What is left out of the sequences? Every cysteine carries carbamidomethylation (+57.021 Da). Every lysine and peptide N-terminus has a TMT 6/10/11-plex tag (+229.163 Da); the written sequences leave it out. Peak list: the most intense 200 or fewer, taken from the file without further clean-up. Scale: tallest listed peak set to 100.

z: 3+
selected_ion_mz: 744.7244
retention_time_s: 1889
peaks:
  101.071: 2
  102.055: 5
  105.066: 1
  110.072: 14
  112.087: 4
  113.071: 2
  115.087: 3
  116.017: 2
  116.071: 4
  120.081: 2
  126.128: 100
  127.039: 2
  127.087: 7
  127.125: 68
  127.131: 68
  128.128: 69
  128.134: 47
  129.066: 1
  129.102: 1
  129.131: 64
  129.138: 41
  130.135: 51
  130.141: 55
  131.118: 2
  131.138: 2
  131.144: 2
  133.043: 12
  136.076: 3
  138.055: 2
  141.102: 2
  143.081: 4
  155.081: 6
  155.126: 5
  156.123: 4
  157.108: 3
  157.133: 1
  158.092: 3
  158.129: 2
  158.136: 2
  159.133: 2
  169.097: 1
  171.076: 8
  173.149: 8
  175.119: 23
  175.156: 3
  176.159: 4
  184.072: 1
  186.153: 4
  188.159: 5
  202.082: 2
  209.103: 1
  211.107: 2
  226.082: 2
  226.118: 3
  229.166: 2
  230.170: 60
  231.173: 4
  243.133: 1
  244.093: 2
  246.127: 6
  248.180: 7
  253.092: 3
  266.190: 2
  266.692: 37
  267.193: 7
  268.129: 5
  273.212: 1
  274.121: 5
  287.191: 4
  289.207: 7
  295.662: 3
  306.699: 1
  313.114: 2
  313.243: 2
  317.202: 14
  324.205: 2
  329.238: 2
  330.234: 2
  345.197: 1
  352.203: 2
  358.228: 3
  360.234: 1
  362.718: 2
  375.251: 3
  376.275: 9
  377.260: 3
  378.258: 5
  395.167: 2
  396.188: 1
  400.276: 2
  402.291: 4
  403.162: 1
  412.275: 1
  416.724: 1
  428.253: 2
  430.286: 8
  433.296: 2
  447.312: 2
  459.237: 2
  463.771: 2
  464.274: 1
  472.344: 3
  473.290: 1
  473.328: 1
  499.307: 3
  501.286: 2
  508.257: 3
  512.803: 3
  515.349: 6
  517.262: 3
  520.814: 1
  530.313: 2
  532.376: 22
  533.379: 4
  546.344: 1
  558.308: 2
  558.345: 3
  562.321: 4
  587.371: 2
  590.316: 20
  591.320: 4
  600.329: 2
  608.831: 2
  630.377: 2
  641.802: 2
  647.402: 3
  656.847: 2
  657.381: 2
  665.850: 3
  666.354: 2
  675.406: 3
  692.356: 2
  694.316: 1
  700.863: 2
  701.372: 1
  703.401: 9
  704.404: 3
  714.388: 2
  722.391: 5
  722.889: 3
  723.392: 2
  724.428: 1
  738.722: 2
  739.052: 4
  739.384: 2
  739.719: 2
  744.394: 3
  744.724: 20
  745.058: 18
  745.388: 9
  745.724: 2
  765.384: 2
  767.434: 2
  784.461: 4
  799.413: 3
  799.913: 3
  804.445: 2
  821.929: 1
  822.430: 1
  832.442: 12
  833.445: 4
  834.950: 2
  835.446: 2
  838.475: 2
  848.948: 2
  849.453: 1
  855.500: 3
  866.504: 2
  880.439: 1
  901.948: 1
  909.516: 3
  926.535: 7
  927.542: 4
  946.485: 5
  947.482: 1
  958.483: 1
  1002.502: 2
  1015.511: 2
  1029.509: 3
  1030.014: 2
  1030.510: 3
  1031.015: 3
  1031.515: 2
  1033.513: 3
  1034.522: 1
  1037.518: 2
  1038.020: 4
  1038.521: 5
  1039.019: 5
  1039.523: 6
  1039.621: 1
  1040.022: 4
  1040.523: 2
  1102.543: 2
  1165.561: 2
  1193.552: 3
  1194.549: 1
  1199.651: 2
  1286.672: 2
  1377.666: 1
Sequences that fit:
* SLCIENSCIAAHDKR | 99%
Molecular formula: C87[13C]8H160N26[15N]2O29S2
Calculated mass: 2231.1557 Da
Precursor mass error: -1.9 ppm
Share of listed intensity explained: 78%
Bonds covered: 14 of 14
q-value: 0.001
Species: Homo sapiens
Measured neutral mass: 2231.151 Da
Termini: one end was not made by the enzyme
Annotated peaks: 102.055: imm E; 110.072: imm H; 112.087: imm R-17; 115.087: int. AA-28; 126.128: reporter; 127.125: reporter; 127.131: reporter; 128.128: reporter; 128.134: reporter; 129.131: reporter; 129.138: reporter; 130.135: reporter; 130.141: reporter; 131.138: reporter; 131.144: reporter; 133.043: imm C(cam); 143.081: int. AA; 157.108: y1-18; 158.092: y1-17; 175.119: y1; 184.072: int. NS-18; 202.082: int. NS; 209.103: int. AH; 226.082: int. EN-18; 230.170: intact tag; 231.173: intact tag iso1; 243.133: int. IE; 244.093: int. EN; 246.127: int. LC-28; 253.092: int. HD; 266.692: y2^2; 267.193: y2^2 iso1; 274.121: int. LC; 289.207: a1; 317.202: b1; 324.205: y3^2; 395.167: int. AAHD; 402.291: a2; 403.162: int. CIE; 412.275: b2-18; 428.253: y5^2; 430.286: b2; 463.771: y6^2; 464.274: y6^2 iso1; 473.290: int. DK; 515.349: y2-17; 532.376: y2; 533.379: y2 iso1; 562.321: a3; 590.316: b3; 591.320: b3 iso1; 600.329: y8^2; 630.377: y3-17; 647.402: y3; 675.406: a4; 692.356: y10-17^2; 700.863: y10^2; 703.401: b4; 704.404: b4 iso1; 738.722: p-18^3; 739.052: p-17^3; 739.384: p-17^3 iso1; 739.719: p-17^3 iso2; 744.724: p^3; 745.058: p^3 iso1; 745.388: p^3 iso2; 745.724: p^3 iso3; 765.384: y11^2; 767.434: y4-17; 784.461: y4; 804.445: a5; 821.929: y12^2; 822.430: y12^2 iso1; 832.442: b5; 833.445: b5 iso1; 838.475: y5-17; 855.500: y5; 901.948: y13^2; 909.516: y6-17; 926.535: y6; 927.542: y6 iso1; 946.485: b6; 947.482: b6 iso1; 958.483: y14^2; 1015.511: b7-18; 1033.513: b7; 1034.522: b7 iso1; 1039.621: y7; 1193.552: b8; 1194.549: b8 iso1; 1199.651: y8; 1286.672: y9; 1377.666: b10

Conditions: Taxon: Homo sapiens. The sample: run type: fraction series; material: corneal stroma tissue (surgical lenticule); clinical group: myopia; tmt channels: low myopia (3 pools) and high myopia (3 pools); fraction: fraction 8. Protease: trypsin. Run on Q Exactive, fragmented with HCD.